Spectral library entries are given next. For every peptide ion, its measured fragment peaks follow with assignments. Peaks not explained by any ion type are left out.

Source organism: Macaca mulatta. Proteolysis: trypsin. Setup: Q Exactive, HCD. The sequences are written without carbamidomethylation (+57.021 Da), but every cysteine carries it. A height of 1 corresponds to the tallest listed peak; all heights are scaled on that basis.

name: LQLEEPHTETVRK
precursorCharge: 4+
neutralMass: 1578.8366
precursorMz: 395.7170
mzs: [101.072,102.055,110.072,129.102,130.087,147.113,214.155,225.123,242.150,323.181,426.737,435.743,475.262,484.269,503.332,539.786,548.793,595.302,604.307,613.312,632.377,715.413,733.421]
intensities: [0.083,0.284,0.243,0.224,0.102,0.235,0.087,0.404,0.273,0.109,0.226,0.391,0.311,1.000,0.105,0.346,0.085,0.181,0.352,0.319,0.151,0.079,0.390]
ann: ["imm. Q","imm. E","imm. H","y1-H2O","y1-NH3","y1","a2","b2-NH3","b2","y8³⁺","y7-H2O²⁺","y7²⁺","y8-H2O²⁺","b4","y4","y9-H2O²⁺","y9²⁺","b5-H2O","y10-H2O²⁺","b5","y5","y6-H2O","y6"]
Probability: 0.99

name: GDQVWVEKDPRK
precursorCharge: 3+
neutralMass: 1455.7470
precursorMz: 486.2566
mzs: [101.071,102.055,129.102,130.086,145.061,147.113,159.092,173.055,200.637,283.104,301.114,322.199,400.187,400.266,436.253,472.239,529.294,578.827,634.344,634.843,642.851,871.500]
intensities: [0.278,0.053,0.183,0.064,0.168,0.095,0.107,0.232,0.177,0.019,0.121,0.025,0.020,1.000,0.053,0.055,0.144,0.098,0.061,0.075,0.033,0.026]
ann: ["imm. Q","imm. E","y1-H2O","y1-NH3","a2","y1","imm. W","b2","y3²⁺","b3-H2O","b3","y5²⁺","b4","y3","y7²⁺","internal VEKD","y8²⁺","y9²⁺","y10-NH3²⁺","y10-NH3²⁺ 13C","y10²⁺","y7"]
Probability: 0.99

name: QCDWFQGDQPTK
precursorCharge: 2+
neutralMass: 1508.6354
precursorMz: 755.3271
mzs: [101.071,120.081,129.102,130.086,133.044,147.112,159.092,230.151,272.071,289.096,327.203,345.214,386.113,387.097,404.121,455.264,456.248,573.169,645.321,746.318,746.810,773.373,920.440]
intensities: [0.149,0.106,0.108,0.124,0.107,0.406,0.811,0.105,0.181,0.128,0.092,1.000,0.124,0.149,0.109,0.143,0.364,0.190,0.718,0.624,0.188,0.130,0.652]
ann: ["a1","imm. F","y1-H2O","y1-NH3","imm. C(cam)","y1","imm. W","y2-H2O","b2-NH3","b2","y3-H2O","y3","b3-H2O","b3-NH3","b3","y4-H2O","y4-NH3","b4-NH3","y6","p-H2O²⁺","p-NH3²⁺","y7","y8"]
Probability: 0.99

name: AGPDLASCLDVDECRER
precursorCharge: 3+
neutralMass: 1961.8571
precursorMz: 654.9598
mzs: [102.056,127.087,129.066,155.081,175.119,185.092,213.087,270.108,326.169,341.147,375.170,426.233,436.218,454.228,482.218,539.726,612.271,676.290,719.807,749.335,755.323,811.867,869.381,917.908]
intensities: [0.030,0.117,0.053,0.070,0.145,0.138,0.597,0.250,0.043,0.071,0.047,0.191,0.034,0.107,0.195,0.033,0.391,0.121,0.742,0.054,1.000,0.473,0.369,0.059]
ann: ["imm. E","internal GP-CO","b2","internal GP","y1","internal PD-CO","internal PD","internal GPD","internal PDL","b4","y5²⁺","a5","b5-H2O","b5","y7²⁺","y8²⁺","y15³⁺","y10²⁺","y11²⁺","y5","y12²⁺","y13²⁺","y14²⁺","y15²⁺"]
Probability: 0.99

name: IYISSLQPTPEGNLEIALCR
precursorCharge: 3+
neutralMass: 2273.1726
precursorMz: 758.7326
mzs: [101.071,136.076,171.113,175.119,181.098,199.107,201.124,227.102,242.149,243.132,249.160,277.155,284.124,318.123,327.165,335.150,364.185,390.238,398.166,416.213,448.233,511.253,519.271,546.293,564.303,627.814,632.356,636.323,735.371,761.397,790.893,805.435,874.478,1045.536,1271.636]
intensities: [0.214,0.873,0.356,0.212,0.071,0.377,0.113,0.234,0.195,0.073,0.944,1.000,0.102,0.058,0.062,0.238,0.058,0.078,0.114,0.103,0.355,0.084,0.588,0.227,0.247,0.076,0.603,0.863,0.295,0.784,0.063,0.192,0.105,0.264,0.653]
ann: ["imm. Q","imm. Y","internal PT-CO","y1","internal PT-H2O","internal PT","internal IS","internal PE","internal LQ","internal LE","a2","b2","internal PEG","y2-NH3","internal QPT","y2","internal YIS","b3","internal PEGN","internal SSLQ","y3","internal PEGNL","y4","b5-H2O","b5","y11-NH3²⁺","y5","y11²⁺","y13²⁺","y6","y14-NH3²⁺","b7","y7","y9","y11"]
Probability: 0.99